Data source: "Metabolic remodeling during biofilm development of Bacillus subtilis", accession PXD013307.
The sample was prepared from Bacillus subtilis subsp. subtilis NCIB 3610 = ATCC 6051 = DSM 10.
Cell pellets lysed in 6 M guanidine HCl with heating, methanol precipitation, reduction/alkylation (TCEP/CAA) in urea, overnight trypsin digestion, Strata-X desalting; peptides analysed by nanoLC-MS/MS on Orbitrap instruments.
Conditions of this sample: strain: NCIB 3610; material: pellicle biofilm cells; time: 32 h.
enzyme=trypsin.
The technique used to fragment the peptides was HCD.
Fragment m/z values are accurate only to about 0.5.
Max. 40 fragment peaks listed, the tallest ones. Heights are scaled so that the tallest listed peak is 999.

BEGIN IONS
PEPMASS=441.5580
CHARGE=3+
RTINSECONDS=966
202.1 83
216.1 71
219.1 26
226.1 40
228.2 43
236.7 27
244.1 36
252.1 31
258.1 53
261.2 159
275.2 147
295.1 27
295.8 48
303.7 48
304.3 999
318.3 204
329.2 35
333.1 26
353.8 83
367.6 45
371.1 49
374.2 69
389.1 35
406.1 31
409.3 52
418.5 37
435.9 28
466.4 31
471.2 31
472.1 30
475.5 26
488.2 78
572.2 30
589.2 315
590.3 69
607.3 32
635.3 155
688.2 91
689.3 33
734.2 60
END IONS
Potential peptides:
1. HHNT[Dehydrated]YVTNLNK (confidence 0.90)
Modifications: dehydration on T4; Elemental formula: C58H87N19O17; Theoretical neutral mass: 1321.6527 Da; Precursor error: -0.4 ppm; Explained intensity: 44%; Backbone bonds with an ion: 7 of 10; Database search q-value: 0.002; Protein match: Superoxide dismutase [Mn] (sodA, P54375); Residues: 31-41; Observed mass: 1321.652 Da; Order taken from the database: T4-Y5, N10-K11
Interpreted peaks: 261.2 y2 | 275.2 b2 | 295.1 y5 2+ | 318.3 b5 2+ | 367.6 b6 2+ | 371.1 b3-H2O | 374.2 y3 | 389.1 b3 | 488.2 y4 | 589.2 y5 | 590.3 y5 13C | 635.3 b5 | 688.2 y6 | 689.3 y6 13C | 734.2 b6